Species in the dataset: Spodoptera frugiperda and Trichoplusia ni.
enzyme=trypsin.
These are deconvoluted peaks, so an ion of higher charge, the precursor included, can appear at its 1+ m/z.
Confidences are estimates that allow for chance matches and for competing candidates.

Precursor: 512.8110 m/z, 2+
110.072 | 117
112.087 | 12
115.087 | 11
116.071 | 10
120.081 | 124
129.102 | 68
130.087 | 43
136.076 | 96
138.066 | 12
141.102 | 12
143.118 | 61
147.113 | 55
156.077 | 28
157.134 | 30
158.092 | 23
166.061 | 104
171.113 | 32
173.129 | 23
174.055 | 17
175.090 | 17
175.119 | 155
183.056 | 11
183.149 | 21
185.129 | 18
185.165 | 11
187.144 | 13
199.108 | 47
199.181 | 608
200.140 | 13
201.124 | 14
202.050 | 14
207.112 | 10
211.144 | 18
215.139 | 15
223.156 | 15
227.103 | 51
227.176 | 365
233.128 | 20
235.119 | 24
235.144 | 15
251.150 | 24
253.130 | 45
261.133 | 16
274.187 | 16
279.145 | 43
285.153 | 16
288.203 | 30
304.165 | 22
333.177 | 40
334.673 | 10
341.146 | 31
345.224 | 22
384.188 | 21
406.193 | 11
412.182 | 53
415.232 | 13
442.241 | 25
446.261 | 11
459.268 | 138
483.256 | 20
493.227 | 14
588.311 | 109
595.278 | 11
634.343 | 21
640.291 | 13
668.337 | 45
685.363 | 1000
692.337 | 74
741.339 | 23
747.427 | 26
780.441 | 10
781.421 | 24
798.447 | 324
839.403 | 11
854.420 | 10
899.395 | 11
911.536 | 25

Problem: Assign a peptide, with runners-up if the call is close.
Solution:
* LILPENAVR - very strong

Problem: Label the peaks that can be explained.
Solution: y6 685.363, a2 199.181, b2 227.176, y7 798.447, y1 175.119, y4 459.268, y5 588.311, internal AV-CO 143.118, internal PENA 412.182, internal PE 227.103, internal PE-CO 199.108, y6-NH3 668.337, internal AV 171.113, internal PEN 341.146, y8 911.536, y4-NH3 442.241, y7-NH3 781.421, y1-NH3 158.092, y3 345.224, internal LP-CO 183.149, internal LP 211.144, y2 274.187, internal NAV 285.153, R-NH3 immonium 112.087, y6-NH3++ 334.673, y7-H2O 780.441

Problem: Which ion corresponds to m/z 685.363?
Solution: The peak at m/z 685.363 comes from y6, that is, the last 6 residues (PENAVR), charge 1+.

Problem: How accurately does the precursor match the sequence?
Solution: The theoretical m/z is 512.8111, which gives an error of -0.2 ppm.

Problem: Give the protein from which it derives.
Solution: U5 small nuclear ribonucleoprotein 200 kDa helicase (LOC118278145, A0A9R0E0K4, Spodoptera frugiperda), residues 424 to 432; it is shared, with other genes numbering 1.

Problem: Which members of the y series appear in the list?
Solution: y1, y2, y3, y4, y5, y6, y7 and y8.